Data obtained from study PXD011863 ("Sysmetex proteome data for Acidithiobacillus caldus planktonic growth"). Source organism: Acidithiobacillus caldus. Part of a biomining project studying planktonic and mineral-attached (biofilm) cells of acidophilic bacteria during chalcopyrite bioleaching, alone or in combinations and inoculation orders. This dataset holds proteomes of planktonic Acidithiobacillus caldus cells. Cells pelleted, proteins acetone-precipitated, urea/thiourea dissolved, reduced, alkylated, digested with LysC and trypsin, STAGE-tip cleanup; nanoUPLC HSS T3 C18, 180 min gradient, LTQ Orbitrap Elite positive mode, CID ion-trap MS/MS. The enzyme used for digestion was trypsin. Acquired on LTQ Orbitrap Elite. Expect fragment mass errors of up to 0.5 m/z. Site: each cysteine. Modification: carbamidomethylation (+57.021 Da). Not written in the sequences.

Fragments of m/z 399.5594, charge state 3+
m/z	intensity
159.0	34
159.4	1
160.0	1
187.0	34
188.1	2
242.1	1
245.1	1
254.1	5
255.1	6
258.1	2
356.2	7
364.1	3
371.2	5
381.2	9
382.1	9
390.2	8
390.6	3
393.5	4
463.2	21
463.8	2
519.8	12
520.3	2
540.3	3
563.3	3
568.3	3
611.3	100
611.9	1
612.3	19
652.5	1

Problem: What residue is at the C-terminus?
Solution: Residue: lysine (K).

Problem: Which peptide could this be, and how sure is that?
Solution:
- ASLPELPDARK (confident)

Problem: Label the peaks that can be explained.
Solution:
- b6, 611.3
- b2, 159.0
- y8^2+, 463.2
- y9^2+, 519.8
- y3-18, 356.2
- b3-18, 254.1
- y10^2+, 563.3
- y5-18, 568.3